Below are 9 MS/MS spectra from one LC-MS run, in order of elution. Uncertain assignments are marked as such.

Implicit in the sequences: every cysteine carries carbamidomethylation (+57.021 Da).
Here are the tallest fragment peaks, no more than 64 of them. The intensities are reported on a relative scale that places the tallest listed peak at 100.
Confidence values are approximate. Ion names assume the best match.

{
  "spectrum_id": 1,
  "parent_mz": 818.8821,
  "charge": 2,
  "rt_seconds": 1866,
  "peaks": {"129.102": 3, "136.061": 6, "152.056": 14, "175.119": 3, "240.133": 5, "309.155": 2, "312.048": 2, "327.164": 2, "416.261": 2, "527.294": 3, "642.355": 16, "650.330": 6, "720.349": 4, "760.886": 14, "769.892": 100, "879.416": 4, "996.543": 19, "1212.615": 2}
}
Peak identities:
- 175.119: y1
- 416.261: y3
- 642.355: y5
- 996.543: y8
- 1212.615: y10
- 650.330: y11^2
- 527.294: y4-H2O
- 240.133: b2-H3PO4
- 327.164: b3-H3PO4
- 769.892: precursor-H3PO4^2
Possible peptides:
#1 [+42.0106]-S[+79.9663]KSESPKEPEQLR (fairly high)

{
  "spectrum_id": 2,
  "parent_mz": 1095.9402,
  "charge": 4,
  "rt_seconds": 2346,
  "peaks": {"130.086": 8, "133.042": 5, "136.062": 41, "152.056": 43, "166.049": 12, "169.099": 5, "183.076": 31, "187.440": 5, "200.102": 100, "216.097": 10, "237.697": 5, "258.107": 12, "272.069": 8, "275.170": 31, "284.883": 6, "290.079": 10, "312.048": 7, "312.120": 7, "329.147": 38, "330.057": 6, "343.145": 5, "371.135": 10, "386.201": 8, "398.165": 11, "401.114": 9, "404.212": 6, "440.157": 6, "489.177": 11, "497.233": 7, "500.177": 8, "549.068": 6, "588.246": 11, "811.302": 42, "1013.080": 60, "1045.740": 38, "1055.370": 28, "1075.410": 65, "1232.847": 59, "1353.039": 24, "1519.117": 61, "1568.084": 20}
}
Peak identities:
- 275.170: y3
- 404.212: y4
- 811.302: y7
- 1055.370: y9
- 1568.084: y27^2
- 1045.740: y27^3
- 200.102: b2
- 329.147: b3
- 489.177: b4
- 588.246: b5
- 130.086: y1-NH3
- 386.201: y4-H2O
- 1075.410: y19-H3PO4^2
- 1519.117: y27-H3PO4^2
- 183.076: b2-NH3
- 312.120: b3-NH3
- 216.097: internal SQ
- 258.107: internal QE
- 272.069: internal EC-H2O
- 290.079: internal EC
- 133.042: imm. C(cam)
Possible peptides:
#1 AQECVSQASSPTPPHGYAHQPALMHSES[+79.9663]MEEDCSCEGAK (low)
#2 AQECVSQASSPTPPHGYAHQPALMHS[+79.9663]ESMEEDCSCEGAK (very low)
Same sequence; the site is what is uncertain.
Source protein: Serine/threonine-protein kinase SIK3 (SIK3, Q9Y2K2) | Residues: 1067-1105

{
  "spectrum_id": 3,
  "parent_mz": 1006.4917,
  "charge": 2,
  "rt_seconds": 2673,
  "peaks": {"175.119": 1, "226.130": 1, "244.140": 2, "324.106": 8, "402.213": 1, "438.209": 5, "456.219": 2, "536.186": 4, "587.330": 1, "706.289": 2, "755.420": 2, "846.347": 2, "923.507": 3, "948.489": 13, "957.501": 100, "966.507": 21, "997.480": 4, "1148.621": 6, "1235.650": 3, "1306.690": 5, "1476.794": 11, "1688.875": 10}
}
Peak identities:
- 175.119: y1
- 587.330: y5
- 755.420: y7
- 923.507: y9
- 1148.621: y12
- 1235.650: y13
- 1306.690: y14
- 1476.794: y16
- 1688.875: y18
- 324.106: b2
- 536.186: b4
- 706.289: b6
- 402.213: y3-NH3
- 226.130: b2-H3PO4
- 438.209: b4-H3PO4
- 846.347: b8-H2O
- 957.501: precursor-H3PO4^2
- 997.480: precursor-H2O^2
Possible peptides:
#1 RS[+79.9663]PDAVASPGAPAPAPAPFR (fairly high)
Source protein: Homeobox protein unc-4 homolog (UNCX, A6NJT0) | Residues: 442-461

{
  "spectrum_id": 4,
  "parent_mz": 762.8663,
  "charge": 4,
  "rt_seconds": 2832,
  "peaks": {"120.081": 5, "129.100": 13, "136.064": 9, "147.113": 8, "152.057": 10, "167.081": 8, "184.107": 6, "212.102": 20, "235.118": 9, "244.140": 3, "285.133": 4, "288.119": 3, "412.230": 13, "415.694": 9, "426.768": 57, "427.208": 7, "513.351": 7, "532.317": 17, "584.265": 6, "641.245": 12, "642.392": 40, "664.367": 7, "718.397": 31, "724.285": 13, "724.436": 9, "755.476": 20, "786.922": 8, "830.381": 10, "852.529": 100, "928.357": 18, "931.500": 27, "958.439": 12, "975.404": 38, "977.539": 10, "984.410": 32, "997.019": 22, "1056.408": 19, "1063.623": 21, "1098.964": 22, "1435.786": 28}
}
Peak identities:
- 147.113: y1
- 513.351: y4
- 642.392: y5
- 755.476: y6
- 852.529: y7
- 426.768: y7^2
- 1063.623: y9
- 532.317: y9^2
- 1435.786: y13
- 718.397: y13^2
- 786.922: y14^2
- 931.500: y17^2
- 997.019: y18^2
- 244.140: b2
- 641.245: b5
- 928.357: b8
- 1056.408: b9
- 1098.964: b20^2
- 129.100: y1-H2O
- 412.230: b4-H3PO4
- 724.285: b6-H2O
- 830.381: b8-H3PO4
- 415.694: b8-H3PO4^2
- 958.439: b9-H3PO4
- 984.410: b18-H2O^2
- 184.107: internal PN-CO
- 212.102: internal PN
- 235.118: internal HP
- 285.133: internal FH
- 288.119: internal TGE
- 427.208: internal AAFH
- 584.265: internal PSSTPN
- 120.081: imm. F
Possible peptides:
#1 SRS[+79.9663]VMTGEQMAAFHPSSTPNPLERPIK (fairly high)
#2 S[+79.9663]RSVMTGEQMAAFHPSSTPNPLERPIK (very low)
Same sequence; the site is what is uncertain.
Source protein: Rho GTPase-activating protein 25 (ARHGAP25, P42331) | Residues: 23-49

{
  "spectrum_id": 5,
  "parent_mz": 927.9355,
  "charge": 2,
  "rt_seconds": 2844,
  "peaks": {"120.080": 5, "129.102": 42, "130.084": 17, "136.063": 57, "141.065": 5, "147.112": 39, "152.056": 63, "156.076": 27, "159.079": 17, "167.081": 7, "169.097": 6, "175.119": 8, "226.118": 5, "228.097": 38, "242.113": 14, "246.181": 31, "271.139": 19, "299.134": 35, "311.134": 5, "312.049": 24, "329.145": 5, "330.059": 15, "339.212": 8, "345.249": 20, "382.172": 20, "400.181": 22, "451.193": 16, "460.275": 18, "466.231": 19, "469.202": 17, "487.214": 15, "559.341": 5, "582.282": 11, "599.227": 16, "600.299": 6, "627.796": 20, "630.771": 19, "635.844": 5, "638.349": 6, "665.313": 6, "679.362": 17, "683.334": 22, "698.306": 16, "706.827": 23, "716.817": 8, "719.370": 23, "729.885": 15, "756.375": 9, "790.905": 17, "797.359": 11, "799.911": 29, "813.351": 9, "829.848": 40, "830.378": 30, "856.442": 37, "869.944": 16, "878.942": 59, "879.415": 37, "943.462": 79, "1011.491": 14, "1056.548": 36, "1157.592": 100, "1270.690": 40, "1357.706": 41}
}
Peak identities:
- 147.112: y1
- 246.181: y2
- 345.249: y3
- 460.275: y4
- 559.341: y5
- 719.370: y6
- 856.442: y7
- 943.462: y8
- 1056.548: y9
- 1157.592: y10
- 1270.690: y11
- 635.844: y11^2
- 1357.706: y12
- 679.362: y12^2
- 729.885: y13^2
- 159.079: b2
- 698.306: b13^2
- 129.102: y1-H2O
- 130.084: y1-NH3
- 799.911: y15-H3PO4^2
- 141.065: b2-H2O
- 228.097: b3-H3PO4
- 299.134: b4-H3PO4
- 400.181: b5-H3PO4
- 487.214: b6-H3PO4
- 600.299: b7-H3PO4
- 706.827: b14-H3PO4^2
- 756.375: b15-H3PO4^2
- 878.942: precursor-H3PO4^2
Possible peptides:
#1 SAS[+79.9663]ATSLTLSHCVDVVK (high)
Source protein: Protein Atg16l2 (ATG16L2, Q8NAA4) | Residues: 276-292

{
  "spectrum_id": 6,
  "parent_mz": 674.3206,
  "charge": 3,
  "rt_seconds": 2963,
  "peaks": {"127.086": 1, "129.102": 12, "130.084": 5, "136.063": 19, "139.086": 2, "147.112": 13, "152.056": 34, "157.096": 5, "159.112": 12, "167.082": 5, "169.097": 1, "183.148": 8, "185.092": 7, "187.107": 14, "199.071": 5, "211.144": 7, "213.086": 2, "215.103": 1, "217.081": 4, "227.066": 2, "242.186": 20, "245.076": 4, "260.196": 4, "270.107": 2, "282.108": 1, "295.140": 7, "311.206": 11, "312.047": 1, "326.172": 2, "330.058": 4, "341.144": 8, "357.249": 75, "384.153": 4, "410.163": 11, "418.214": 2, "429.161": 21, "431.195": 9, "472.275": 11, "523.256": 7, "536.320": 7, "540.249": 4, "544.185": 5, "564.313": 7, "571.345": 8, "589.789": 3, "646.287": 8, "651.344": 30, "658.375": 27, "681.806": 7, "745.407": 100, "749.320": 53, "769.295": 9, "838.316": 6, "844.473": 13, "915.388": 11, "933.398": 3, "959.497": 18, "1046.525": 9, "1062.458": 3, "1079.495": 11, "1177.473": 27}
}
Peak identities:
- 147.112: y1
- 260.196: y2
- 357.249: y3
- 472.275: y4
- 571.345: y5
- 658.375: y6
- 745.407: y7
- 844.473: y8
- 959.497: y9
- 242.186: b2
- 749.320: b6
- 933.398: b8
- 1177.473: b10
- 129.102: y1-H2O
- 130.084: y1-NH3
- 311.206: b3-H3PO4
- 536.320: b5-H3PO4
- 651.344: b6-H3PO4
- 326.172: b6-H3PO4^2
- 915.388: b8-H2O
- 418.214: b8-H3PO4^2
- 1079.495: b10-H3PO4
- 540.249: b10-H3PO4^2
- 589.789: b11-H3PO4^2
- 157.096: internal PS-CO
- 159.112: internal VS-CO
- 167.082: internal PS-H2O
- 169.097: internal VS-H2O
- 183.148: internal PL-CO
- 185.092: internal PS
- 187.107: internal VS
- 199.071: internal SE-H2O
- 211.144: internal PL
- 213.086: internal DP
- 215.103: internal DV
- 217.081: internal SE
- 227.066: internal ED-H2O
- 245.076: internal ED
- 341.144: internal PQD
- 429.161: internal DPSE
Possible peptides:
#1 KLS[+79.9663]PQDPSEDVSSVDPLK (high)
Source protein: HCLS1-binding protein 3 (HS1BP3, Q53T59) | Residues: 247-264

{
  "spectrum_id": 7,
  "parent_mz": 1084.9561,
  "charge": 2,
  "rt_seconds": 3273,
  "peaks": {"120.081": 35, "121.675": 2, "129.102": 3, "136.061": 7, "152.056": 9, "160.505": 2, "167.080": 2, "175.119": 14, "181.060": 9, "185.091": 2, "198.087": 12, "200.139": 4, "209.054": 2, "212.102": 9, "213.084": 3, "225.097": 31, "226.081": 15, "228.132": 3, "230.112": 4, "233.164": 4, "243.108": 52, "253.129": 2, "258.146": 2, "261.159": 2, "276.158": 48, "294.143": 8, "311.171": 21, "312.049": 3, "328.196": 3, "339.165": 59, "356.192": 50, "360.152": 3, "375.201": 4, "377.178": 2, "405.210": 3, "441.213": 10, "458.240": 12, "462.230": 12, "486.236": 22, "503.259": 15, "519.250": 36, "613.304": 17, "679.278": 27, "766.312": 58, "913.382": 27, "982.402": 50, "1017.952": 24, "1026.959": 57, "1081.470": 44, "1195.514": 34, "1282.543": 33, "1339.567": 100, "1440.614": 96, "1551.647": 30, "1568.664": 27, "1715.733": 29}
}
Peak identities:
- 175.119: y1
- 405.210: y3
- 462.230: y4
- 519.250: y5
- 679.278: y6
- 766.312: y7
- 913.382: y8
- 243.108: b2
- 356.192: b3
- 503.259: b4
- 982.402: y9-H3PO4
- 1081.470: y10-H3PO4
- 1195.514: y11-H3PO4
- 1282.543: y12-H3PO4
- 1339.567: y13-H3PO4
- 1440.614: y14-H3PO4
- 1568.664: y15-H3PO4
- 1715.733: y16-H3PO4
- 225.097: b2-H2O
- 226.081: b2-NH3
- 339.165: b3-NH3
- 486.236: b4-NH3
- 613.304: b5-H2O
- 328.196: a3
- 200.139: internal NL-CO
- 212.102: internal QT-H2O
- 228.132: internal NL
- 230.112: internal QT
- 233.164: internal LF-CO
- 261.159: internal LF
- 360.152: internal TGSN
- 375.201: internal NLF
- 377.178: internal FQT
- 120.081: imm. F
Possible peptides:
#1 QNLFQTGSNVS[+79.9663]FSCGGETR (high)
Source protein: Oxysterol-binding protein-related protein 3 (OSBPL3, Q9H4L5) | Residues: 190-208

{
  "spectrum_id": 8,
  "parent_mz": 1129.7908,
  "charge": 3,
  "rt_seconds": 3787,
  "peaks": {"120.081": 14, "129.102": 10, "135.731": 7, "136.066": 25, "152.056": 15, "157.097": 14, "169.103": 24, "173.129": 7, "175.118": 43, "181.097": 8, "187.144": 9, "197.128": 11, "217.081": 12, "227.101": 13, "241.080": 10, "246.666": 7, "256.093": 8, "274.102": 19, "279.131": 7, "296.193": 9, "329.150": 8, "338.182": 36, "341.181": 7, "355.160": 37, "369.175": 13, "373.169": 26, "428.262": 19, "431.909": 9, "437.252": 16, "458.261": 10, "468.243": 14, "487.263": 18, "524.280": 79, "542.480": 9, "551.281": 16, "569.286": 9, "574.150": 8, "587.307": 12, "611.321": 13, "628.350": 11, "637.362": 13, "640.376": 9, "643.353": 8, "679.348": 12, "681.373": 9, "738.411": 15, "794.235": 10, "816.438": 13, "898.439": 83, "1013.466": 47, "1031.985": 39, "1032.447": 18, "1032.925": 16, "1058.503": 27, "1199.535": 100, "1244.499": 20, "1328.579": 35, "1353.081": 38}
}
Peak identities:
- 175.118: y1
- 338.182: y2
- 437.252: y3
- 524.280: y4
- 637.362: y5
- 738.411: y6
- 898.439: y7
- 1013.466: y8
- 1199.535: y10
- 1328.579: y11
- 157.097: b2
- 373.169: b4
- 587.307: b6
- 355.160: b4-H2O
- 468.243: b5-H2O
- 569.286: b6-H2O
- 129.102: a2
- 217.081: internal DT
- 256.093: internal GDT-H2O
- 274.102: internal GDT
Possible peptides:
#1 VGDTITVAAWNHS[+79.9663]AS[+79.9663]MEEEGEDCTLSVYR (medium)
#2 VGDTIT[+79.9663]VAAWNHSAS[+79.9663]MEEEGEDCTLSVYR (very low)
#3 VGDTIT[+79.9663]VAAWNHS[+79.9663]ASMEEEGEDCTLSVYR (very low)
Same sequence; the site is what is uncertain.
Source protein: Leucine zipper protein 1 (LUZP1, Q86V48) | Residues: 1009-1037

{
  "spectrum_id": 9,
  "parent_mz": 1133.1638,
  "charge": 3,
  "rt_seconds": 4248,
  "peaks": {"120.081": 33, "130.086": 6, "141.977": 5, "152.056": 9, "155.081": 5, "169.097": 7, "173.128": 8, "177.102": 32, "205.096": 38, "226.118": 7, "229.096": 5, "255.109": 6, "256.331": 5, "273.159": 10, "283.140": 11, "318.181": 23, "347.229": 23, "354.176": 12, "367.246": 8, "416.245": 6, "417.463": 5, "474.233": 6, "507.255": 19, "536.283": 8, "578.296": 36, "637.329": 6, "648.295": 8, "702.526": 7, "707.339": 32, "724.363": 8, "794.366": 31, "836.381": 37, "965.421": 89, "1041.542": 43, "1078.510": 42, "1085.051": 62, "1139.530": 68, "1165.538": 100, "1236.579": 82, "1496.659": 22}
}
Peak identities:
- 347.229: y3
- 507.255: y4
- 578.296: y5
- 707.339: y6
- 354.176: y6^2
- 836.381: y7
- 965.421: y8
- 1078.510: y9
- 1165.538: y10
- 1496.659: y13
- 205.096: b2
- 318.181: b3
- 1139.530: b11
- 1236.579: b12
- 130.086: y1-NH3
- 474.233: b5-H2O
- 1041.542: b11-H3PO4
- 177.102: a2
- 169.097: internal PA
- 283.140: internal PAN
- 367.246: internal PLR
- 120.081: imm. F
Possible peptides:
#1 GFLSSGGS[+79.9663]PLRPANAS[+79.9663]LEEMASLEEEACSLK (medium)
#2 GFLSS[+79.9663]GGSPLRPANAS[+79.9663]LEEMASLEEEACSLK (very low)
#3 GFLS[+79.9663]SGGSPLRPANAS[+79.9663]LEEMASLEEEACSLK (very low)
Same sequence; the site is what is uncertain.
Source protein: 3'-5' RNA nuclease TATDN2 (TATDN2, Q93075) | Residues: 108-138

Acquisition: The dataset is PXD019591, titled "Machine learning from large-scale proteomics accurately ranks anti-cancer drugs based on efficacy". Species: Homo sapiens. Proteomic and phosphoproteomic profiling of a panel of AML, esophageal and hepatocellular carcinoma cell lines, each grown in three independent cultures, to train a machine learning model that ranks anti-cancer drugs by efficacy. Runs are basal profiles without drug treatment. Sample details: material: cancer cell line. Proteins were cut into peptides with trypsin. Source instrument: Q Exactive Plus.